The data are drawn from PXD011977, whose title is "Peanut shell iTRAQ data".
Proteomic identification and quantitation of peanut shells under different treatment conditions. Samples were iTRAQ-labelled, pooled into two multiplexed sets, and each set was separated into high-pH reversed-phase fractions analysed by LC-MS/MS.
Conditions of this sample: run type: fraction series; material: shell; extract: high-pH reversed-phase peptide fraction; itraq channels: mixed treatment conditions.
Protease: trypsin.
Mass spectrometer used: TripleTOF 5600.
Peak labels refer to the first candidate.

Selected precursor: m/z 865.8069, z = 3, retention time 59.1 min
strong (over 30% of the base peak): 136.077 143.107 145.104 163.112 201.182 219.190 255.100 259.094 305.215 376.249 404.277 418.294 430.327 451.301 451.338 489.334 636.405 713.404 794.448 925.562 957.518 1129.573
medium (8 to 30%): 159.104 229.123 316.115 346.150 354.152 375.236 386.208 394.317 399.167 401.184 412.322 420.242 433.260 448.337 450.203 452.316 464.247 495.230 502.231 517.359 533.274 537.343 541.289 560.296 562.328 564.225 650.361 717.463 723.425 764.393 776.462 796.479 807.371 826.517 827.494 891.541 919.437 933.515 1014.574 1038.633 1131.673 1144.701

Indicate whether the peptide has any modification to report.
Yep: an iTRAQ 8-plex tag on the N-terminus and an iTRAQ 8-plex tag on K18.

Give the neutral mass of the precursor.
2594.399 Da. Working: subtract the proton mass 1.00728 from the m/z, then multiply by 3.

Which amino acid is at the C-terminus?
Lysine, written K.

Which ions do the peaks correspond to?
y3 +FDK[+304.2054] (713.404), y5 +VI (925.562), y6 +I (1038.633), b1 +[+304.2054]-A (376.249), b2 +I (489.334), b3 +F (636.405), b4 +S (723.425), b6 +AY (957.518), b7 +G (1014.574), b8 +D (1129.573), b5-H2O (776.462), immonium Y (136.077)

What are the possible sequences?
[+304.2054]-AIFSAYGDLDEAIVIFDK[+304.2054]
Match probability: 0.99

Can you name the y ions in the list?
y3, y5 and y6.